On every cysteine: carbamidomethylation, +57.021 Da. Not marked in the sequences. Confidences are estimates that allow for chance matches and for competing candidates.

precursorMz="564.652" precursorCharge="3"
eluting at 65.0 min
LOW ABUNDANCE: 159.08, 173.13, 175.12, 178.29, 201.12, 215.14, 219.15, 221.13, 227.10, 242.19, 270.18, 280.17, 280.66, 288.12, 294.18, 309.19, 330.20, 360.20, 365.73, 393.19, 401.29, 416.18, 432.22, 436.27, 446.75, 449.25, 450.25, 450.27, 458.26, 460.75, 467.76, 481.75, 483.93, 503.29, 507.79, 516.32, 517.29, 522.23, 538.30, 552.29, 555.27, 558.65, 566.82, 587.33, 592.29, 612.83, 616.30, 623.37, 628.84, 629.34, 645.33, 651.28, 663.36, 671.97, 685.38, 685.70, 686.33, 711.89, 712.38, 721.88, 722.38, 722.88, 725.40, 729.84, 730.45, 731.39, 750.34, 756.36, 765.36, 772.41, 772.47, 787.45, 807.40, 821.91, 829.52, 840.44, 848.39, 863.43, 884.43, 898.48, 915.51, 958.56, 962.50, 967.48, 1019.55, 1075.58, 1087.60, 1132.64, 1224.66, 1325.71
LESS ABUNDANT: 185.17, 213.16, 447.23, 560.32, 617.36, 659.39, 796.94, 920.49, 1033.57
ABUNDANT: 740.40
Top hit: IGELHEGALLVLSQGR
Conf.: high
Runners-up: none
Chemical formula: C74H126N22O23
Monoisotopic mass: 1690.9366 Da
Matched intensity: 22%
Backbone bonds with an ion: 7 of 15
Measured neutral mass: 1690.934 Da
Ions assigned:
175.12,y1
360.20,y3
447.23,y4
560.32,y5
280.66,y5²⁺
659.39,y6
330.20,y6²⁺
772.47,y7
807.40,b8
920.49,b9
460.75,b9²⁺
1033.57,b10
517.29,b10²⁺
1132.64,b11
566.82,b11²⁺
623.37,b12²⁺
558.65,p-H2O³⁺

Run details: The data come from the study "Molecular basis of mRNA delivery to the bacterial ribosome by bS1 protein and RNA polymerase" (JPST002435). Species sampled: Escherichia coli. Experimental condition: fraction: peptide SEC fraction 9. Digested with trypsin. Spectra were acquired by HCD fragmentation; the instrument was Orbitrap Fusion Lumos.